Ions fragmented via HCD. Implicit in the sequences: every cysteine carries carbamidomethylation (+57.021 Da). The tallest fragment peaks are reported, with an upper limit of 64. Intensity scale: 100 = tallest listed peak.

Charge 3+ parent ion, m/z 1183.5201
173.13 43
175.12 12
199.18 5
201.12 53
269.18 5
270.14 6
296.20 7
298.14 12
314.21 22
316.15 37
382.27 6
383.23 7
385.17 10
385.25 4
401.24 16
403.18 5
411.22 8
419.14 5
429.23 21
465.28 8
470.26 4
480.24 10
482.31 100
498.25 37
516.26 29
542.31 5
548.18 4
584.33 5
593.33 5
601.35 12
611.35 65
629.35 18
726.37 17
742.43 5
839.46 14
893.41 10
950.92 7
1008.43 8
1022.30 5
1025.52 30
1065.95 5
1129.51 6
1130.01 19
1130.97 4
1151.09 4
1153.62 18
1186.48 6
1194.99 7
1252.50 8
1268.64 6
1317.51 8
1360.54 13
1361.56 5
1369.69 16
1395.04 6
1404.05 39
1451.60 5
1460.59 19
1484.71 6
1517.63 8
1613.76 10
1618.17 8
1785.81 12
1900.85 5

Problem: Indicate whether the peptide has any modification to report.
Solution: None to report.

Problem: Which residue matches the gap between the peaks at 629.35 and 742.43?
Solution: The residue mass of leucine or isoleucine (L/I) is 113.08, which matches the gap of 113.08.

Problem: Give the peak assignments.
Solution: 175.12 = y1 +R, 385.25 = y3 +PL, 482.31 = y4 +P, 611.35 = y5 +E, 726.37 = y6 +D, 839.46 = y7 +I, 1025.52 = y9 +GE, 1153.62 = y10 +K, 1268.64 = y11 +D, 1369.69 = y12 +T, 1484.71 = y13 +D, 1613.76 = y14 +E, 1785.81 = y16 +GD, 893.41 = y16 2+, 1900.85 = y17 +D, 950.92 = y17 2+, 1008.43 = y18 2+ +D, 1065.95 = y19 2+ +D, 1194.99 = y21 2+ +EE, 1252.50 = y22 2+ +D, 1360.54 = y24 2+ +SE, 1404.05 = y25 2+ +S, 1460.59 = y26 2+ +I, 1618.17 = y29 2+ +SDI, 201.12 = b2 +SL, 314.21 = b3 +L, 401.24 = b4 +S, 516.26 = b5 +D, 629.35 = b6 +I, 742.43 = b7 +I, 465.28 = y4-NH3, 593.33 = y5-H2O, 1186.48 = y21-NH3 2+, 1395.04 = y25-H2O 2+, 296.20 = b3-H2O, 383.23 = b4-H2O, 498.25 = b5-H2O, 173.13 = a2, 601.35 = a6, 298.14 = internal LSD-H2O, 316.15 = internal LSD, 419.14 = internal SSED, 429.23 = internal LLSD

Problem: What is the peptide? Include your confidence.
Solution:
* SLLSDIISSEDEEDDDGDEDTDKGEIDEPPLR | confident

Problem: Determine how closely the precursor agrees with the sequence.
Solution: The calculated m/z comes out at 1183.5184, for an error of +1.5 ppm.

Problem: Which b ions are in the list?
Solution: b2, b3, b4, b5, b6 and b7.